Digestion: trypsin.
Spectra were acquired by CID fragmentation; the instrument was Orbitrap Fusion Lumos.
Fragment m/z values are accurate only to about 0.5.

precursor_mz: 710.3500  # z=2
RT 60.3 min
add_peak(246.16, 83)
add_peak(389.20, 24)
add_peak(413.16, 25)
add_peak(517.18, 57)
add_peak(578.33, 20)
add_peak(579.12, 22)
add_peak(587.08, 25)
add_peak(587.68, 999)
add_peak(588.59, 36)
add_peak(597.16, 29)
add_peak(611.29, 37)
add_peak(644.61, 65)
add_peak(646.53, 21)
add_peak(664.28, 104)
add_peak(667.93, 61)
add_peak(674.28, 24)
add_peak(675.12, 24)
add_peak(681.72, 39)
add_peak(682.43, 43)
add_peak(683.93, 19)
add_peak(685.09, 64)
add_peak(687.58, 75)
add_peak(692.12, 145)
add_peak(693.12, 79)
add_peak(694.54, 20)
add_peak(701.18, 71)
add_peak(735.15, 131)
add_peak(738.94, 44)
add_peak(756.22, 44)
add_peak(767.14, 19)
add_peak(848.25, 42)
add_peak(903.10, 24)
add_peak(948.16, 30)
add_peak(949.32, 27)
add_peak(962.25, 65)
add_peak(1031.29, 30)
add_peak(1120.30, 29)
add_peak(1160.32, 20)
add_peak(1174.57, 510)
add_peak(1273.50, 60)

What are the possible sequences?
MNPDNLAFQEIK (confidence 0.99)

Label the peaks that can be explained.
  587.68 y10++
  1174.57 y10+
  735.15 y6+
  664.28 y5+
  246.16 b2+
  701.18 parent-H2O++
  962.25 y8+
  685.09 b6+
  1273.50 b11+
  517.18 y4+
  756.22 b7+
  848.25 y7+
  1031.29 b9+
  389.20 y3+
  903.10 b8+
  1160.32 b10+

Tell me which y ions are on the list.
y3, y4, y5, y6, y7, y8 and y10.

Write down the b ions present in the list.
b2, b6, b7, b8, b9, b10 and b11.

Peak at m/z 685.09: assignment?
Identity of m/z 685.09: b6+ - the first 6 residues (MNPDNL), charge 1+.